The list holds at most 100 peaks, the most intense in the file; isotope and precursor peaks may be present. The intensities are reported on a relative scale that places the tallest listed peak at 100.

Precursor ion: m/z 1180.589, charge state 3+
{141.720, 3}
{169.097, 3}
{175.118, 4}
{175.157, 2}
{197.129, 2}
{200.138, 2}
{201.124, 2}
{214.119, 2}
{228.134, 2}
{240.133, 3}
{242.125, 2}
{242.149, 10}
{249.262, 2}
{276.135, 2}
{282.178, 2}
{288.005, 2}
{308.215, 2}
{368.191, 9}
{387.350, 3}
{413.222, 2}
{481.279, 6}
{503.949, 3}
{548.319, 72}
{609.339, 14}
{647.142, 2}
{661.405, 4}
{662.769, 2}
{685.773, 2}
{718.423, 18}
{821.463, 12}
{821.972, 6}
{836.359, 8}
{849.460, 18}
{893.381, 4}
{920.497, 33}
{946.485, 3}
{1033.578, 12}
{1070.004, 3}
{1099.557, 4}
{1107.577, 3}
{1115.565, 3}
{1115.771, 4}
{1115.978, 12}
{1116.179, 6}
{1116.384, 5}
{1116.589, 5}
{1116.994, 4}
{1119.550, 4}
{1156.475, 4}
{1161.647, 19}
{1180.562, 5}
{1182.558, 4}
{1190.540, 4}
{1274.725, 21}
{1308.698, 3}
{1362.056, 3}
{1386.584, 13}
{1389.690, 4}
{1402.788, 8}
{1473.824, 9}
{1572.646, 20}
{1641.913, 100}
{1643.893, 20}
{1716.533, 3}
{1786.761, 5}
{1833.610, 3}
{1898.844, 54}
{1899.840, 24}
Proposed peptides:
1. LQVEHPC[Cysteinyl]TEMVADVNLPAAQLQIAMGIPLYR | moderate, 80%
Precursor neutral mass: 3538.745 Da
Explained peaks: internal PA at 169.10, y1 at 175.12, internal QV-CO at 200.14, internal VN at 214.12, internal QV at 228.13, internal PAA at 240.13, b2 at 242.15, internal PAAQ at 368.19, internal PAAQL at 481.28, y4 at 548.32, y5 at 661.41, y6 at 718.42, y15 2+ at 821.46, b14 2+ at 836.36, y7 at 849.46, b15 2+ at 893.38, y8 at 920.50, y9 at 1033.58, b9 at 1156.48, y10 at 1161.65, y11 at 1274.73, b11 at 1386.58, y12 at 1402.79, y13 at 1473.82, b13 at 1572.65, y15 at 1641.91, b16 at 1898.84, b16 iso1 at 1899.84

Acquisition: Sample species: Homo sapiens. HCT116 cells, doxorubicin 1 µM and biotin 50 µM for 24 h, RIPA lysis, streptavidin bead enrichment of biotinylated proteins, on-bead trypsin digestion, label-free LC-MS/MS on Q Exactive (HCD). Recorded for this sample: strain: HCT116; material: cells; treatment: doxorubicin and biotin; dose: doxorubicin 1 µM; biotin 50 µM; time: 24 h; medium: McCoy's 5A with dialyzed FBS; extract: streptavidin enrichment of biotinylated proteins. Protease for the digest: trypsin. Mass spectrometer: Q Exactive. Fragment m/z values are singly charged equivalents where a charge could be assigned, and as recorded otherwise.